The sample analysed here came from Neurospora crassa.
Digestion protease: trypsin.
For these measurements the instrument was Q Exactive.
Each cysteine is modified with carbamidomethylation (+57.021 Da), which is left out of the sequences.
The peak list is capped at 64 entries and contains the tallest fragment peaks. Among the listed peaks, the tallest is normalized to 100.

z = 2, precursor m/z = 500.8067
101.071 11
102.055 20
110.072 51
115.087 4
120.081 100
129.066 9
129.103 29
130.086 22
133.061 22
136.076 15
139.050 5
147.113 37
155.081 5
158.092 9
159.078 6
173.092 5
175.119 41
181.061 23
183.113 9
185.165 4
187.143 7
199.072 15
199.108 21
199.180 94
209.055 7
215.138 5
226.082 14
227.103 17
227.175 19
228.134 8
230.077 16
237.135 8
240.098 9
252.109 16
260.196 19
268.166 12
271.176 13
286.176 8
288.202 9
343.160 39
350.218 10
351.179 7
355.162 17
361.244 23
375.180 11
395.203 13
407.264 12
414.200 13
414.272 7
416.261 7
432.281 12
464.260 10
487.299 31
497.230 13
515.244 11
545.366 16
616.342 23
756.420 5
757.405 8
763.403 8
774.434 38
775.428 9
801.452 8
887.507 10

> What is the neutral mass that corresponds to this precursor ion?
999.599 Da. Working: subtract the proton mass 1.00728 from the m/z, then multiply by 2.

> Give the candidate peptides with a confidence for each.
IINDLATLK (99%)

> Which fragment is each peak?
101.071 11 ?
102.055 20 ?
110.072 51 ?
115.087 4 ?
120.081 100 ?
129.066 9 ?
129.103 29 y1-H2O
130.086 22 y1-NH3
133.061 22 ?
136.076 15 ?
139.050 5 ?
147.113 37 y1
155.081 5 ?
158.092 9 ?
159.078 6 ?
173.092 5 ?
175.119 41 ?
181.061 23 ?
183.113 9 ?
185.165 4 ?
187.143 7 ?
199.072 15 ?
199.108 21 ?
199.180 94 a2
209.055 7 ?
215.138 5 ?
226.082 14 ?
227.103 17 ?
227.175 19 b2
228.134 8 ?
230.077 16 ?
237.135 8 ?
240.098 9 ?
252.109 16 ?
260.196 19 y2
268.166 12 internal-LAT-H2O
271.176 13 ?
286.176 8 internal-LAT
288.202 9 ?
343.160 39 internal-IND
350.218 10 ?
351.179 7 ?
355.162 17 ?
361.244 23 y3
375.180 11 ?
395.203 13 ?
407.264 12 ?
414.200 13 internal-NDLA
414.272 7 y4-H2O
416.261 7 ?
432.281 12 y4
464.260 10 ?
487.299 31 ?
497.230 13 ?
515.244 11 ?
545.366 16 y5
616.342 23 ?
756.420 5 y7-H2O
757.405 8 y7-NH3
763.403 8 ?
774.434 38 y7
775.428 9 ?
801.452 8 ?
887.507 10 ?

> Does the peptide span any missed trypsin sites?
No, none.